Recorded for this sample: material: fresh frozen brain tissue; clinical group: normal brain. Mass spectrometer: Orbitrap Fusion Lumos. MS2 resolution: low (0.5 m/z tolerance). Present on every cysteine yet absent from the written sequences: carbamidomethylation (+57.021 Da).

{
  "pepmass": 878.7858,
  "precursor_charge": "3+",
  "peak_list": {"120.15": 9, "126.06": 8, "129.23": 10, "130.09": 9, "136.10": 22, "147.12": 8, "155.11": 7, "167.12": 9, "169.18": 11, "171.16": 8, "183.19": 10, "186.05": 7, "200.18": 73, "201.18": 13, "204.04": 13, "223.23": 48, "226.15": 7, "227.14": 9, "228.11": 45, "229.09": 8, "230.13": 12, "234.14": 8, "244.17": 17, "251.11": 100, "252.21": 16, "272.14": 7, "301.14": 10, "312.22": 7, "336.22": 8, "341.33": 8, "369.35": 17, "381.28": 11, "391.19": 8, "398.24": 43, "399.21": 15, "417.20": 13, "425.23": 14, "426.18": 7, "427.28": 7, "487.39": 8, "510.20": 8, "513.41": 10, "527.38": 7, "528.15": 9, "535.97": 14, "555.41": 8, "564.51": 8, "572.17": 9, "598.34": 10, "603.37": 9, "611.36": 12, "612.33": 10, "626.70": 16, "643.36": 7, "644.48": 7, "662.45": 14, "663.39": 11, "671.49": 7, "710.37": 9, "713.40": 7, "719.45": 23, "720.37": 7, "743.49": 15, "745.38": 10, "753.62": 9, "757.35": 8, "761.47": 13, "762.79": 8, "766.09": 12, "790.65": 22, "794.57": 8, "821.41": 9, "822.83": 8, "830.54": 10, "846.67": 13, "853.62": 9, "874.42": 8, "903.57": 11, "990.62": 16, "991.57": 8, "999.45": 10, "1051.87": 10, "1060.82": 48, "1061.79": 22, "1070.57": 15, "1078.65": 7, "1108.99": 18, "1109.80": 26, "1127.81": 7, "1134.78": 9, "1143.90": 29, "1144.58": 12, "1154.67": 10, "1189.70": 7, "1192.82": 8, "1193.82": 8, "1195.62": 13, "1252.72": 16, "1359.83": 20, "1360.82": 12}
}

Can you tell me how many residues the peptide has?
24 amino acid residues.

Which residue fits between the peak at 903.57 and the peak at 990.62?
The match is serine (S): gap 87.05, residue mass 87.03.

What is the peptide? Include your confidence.
- HLPS[Phospho]PPLTQEVDLHSIAGPPVPPR (strong, 95%)

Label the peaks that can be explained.
126.06 = b2^2; 223.23 = a2; 251.11 = b2; 272.14 = y2; 369.35 = y3; 417.20 = b4-H3PO4; 564.51 = y11^2; 611.36 = b6-H3PO4; 644.48 = y6-H2O; 662.45 = y6; 719.45 = y7; 720.37 = y7 iso1; 790.65 = y8; 822.83 = b14^2; 874.42 = b16-H3PO4^2; 903.57 = y9; 990.62 = y10; 991.57 = y10 iso1; 1060.82 = y20^2; 1127.81 = y11; 1144.58 = y21^2; 1192.82 = y22^2

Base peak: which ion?
m/z: 251.11 | Ion: b2 | Description: the first 2 residues (HL), charge 1+